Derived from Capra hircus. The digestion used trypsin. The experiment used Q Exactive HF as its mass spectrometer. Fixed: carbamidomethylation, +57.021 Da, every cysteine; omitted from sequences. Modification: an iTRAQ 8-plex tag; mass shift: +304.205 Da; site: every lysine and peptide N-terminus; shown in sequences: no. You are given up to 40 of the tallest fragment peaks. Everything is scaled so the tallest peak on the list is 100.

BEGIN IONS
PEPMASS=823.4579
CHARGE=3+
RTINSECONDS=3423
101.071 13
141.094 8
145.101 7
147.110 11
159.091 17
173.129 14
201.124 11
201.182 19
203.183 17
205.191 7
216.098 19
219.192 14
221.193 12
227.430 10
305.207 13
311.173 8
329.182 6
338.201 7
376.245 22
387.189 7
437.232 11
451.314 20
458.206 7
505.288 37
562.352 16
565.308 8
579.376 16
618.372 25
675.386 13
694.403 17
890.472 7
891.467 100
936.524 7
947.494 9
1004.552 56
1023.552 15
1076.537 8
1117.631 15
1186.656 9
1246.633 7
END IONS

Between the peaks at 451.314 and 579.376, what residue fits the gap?
Observed difference: 128.062. Matching residue: glutamine (Q). Residue mass: 128.059.

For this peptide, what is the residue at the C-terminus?
K, that is, lysine.

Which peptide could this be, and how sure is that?
AELGTDLLSQLSLEDQK - very high

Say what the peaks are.
b6: 891.467
b7: 1004.552
b2: 505.288
b3: 618.372
b1: 376.245
y1: 451.314
int. SQ: 216.098
y3: 694.403
y2: 579.376
y2-NH3: 562.352
y6: 1023.552
b8: 1117.631
imm Q: 101.071
b4: 675.386
b9-H2O: 1186.656
y5: 936.524
int. LSQ: 329.182

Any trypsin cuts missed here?
Zero.

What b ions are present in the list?
b1, b2, b3, b4, b6, b7 and b8.

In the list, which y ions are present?
y1, y2, y3, y5 and y6.